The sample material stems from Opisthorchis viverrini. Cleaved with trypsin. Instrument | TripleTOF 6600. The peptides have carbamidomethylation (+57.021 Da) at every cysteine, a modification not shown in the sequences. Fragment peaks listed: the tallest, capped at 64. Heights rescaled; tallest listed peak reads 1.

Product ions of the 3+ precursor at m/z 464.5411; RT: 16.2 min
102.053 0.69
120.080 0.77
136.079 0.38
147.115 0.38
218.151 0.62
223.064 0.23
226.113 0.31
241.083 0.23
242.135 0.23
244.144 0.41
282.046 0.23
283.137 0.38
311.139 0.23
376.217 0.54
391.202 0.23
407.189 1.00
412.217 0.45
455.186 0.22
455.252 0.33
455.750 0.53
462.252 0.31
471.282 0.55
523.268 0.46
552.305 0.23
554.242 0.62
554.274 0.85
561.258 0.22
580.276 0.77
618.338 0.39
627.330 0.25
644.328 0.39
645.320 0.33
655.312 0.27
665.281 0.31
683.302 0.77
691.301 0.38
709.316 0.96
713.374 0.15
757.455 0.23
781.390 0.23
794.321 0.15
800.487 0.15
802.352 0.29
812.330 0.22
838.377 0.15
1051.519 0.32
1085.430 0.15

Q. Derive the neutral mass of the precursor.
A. Evaluating 3 × (m/z − 1.00728) gives 1390.601 Da.

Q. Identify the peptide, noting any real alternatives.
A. KDYFEEGM[Oxidation]SAAK
Reliability: 99%

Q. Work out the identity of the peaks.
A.
102.053  imm(E)
120.080  imm(F)
147.115  y1
218.151  y2
376.217  y4
407.189  b3
580.276  y6
645.320  y7-CH4SO
655.312  a5
665.281  b5-H2O
683.302  b5
691.301  y7-H2O
709.316  y7
794.321  b6-H2O
812.330  b6
838.377  y8
1085.430  b9-H2O